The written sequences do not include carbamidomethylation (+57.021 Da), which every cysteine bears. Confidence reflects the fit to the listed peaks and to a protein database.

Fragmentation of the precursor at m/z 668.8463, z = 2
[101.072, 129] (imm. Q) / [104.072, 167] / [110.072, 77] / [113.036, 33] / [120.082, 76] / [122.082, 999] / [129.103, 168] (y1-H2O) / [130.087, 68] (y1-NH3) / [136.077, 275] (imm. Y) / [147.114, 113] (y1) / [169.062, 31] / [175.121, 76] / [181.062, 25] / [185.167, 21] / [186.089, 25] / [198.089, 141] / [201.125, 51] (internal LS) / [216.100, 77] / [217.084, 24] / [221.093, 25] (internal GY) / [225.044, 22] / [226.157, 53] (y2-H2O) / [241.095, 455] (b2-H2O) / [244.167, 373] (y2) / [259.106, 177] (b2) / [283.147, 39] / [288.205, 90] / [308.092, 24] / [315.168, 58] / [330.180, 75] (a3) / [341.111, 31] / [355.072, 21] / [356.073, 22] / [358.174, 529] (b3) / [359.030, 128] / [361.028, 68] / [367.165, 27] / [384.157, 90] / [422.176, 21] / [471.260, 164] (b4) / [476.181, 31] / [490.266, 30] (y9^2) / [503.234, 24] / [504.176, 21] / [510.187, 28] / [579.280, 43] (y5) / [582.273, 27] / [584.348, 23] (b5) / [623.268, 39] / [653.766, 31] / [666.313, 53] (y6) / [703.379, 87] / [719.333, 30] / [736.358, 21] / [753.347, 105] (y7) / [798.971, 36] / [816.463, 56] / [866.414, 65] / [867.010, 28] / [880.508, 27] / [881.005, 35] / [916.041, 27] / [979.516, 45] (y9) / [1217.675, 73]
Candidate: (carb)-SQVILSSGYDPK, fairly confident, 90%
Modifications: carbamylation on the N-terminus; Theoretical neutral mass: 1335.6670 Da; Share of listed intensity explained: 49%; Backbone bonds with an ion: 8 of 11

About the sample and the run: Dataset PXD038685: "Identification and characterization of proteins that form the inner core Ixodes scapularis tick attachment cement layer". Species listed for the study: Ixodes scapularis and Oryctolagus cuniculus. The sample: extract: urea protein extract, trypsin digest. Digestion of the proteins employed trypsin. These spectra were measured on Q Exactive HF.